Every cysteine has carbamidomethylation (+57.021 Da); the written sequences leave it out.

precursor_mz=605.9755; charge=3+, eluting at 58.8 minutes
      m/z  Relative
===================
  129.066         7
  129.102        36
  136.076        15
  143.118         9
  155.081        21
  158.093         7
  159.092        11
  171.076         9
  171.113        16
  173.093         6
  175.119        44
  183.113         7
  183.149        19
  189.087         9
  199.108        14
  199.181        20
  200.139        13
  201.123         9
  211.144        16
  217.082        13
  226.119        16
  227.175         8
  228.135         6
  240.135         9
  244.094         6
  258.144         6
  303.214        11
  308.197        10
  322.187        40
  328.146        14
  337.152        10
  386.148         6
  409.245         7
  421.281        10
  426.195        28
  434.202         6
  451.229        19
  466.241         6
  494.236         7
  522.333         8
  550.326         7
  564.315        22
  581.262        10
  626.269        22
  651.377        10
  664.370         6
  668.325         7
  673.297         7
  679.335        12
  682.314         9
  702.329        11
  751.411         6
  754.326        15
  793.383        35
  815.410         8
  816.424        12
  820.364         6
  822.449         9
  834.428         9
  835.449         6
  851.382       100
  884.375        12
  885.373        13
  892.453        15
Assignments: {"y1 +R": 175.119, "y3 +YQ": 466.241, "y4 +C": 626.269, "y5 +Q": 754.326, "y6 +P": 851.382, "y6(2+)": 426.195, "b2 +TP": 199.108, "b4 +PL": 409.245, "b5 +L": 522.333, "b6 +E": 651.377, "y1-17": 158.093, "b8-18": 834.428, "a2": 171.113, "PPL internal": 308.197, "PQC internal": 386.148, "PPLL internal": 421.281, "PPLLE internal": 550.326, "PPLLEN internal": 664.370, "immonium Y": 136.076}
First choice: TPPLLENSLPQCYQR
Match probability: 99%
Competing matches: n/a
PTMs: only the fixed ones
Chemical formula: C79H126N22O25S
Calculated monoisotopic mass: 1814.8985 Da
Share of listed intensity explained: 38%
Cleavages seen: 9 of 14
Source protein: Zinc transporter 7 (SLC30A7, Q8NEW0)
Location: 297-311

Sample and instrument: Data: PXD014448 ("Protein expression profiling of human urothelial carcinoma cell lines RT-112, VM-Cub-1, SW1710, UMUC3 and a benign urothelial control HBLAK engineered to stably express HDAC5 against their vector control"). Species sampled: Homo sapiens. Recorded for this sample: strain: SW1710; material: cultured cells; genotype: empty vector control; health: urothelial carcinoma; medium: DMEM GlutaMAX with 10% fetal calf serum. The peptides come from proteins digested with trypsin. Spectra from Q Exactive, fragmentation method HCD.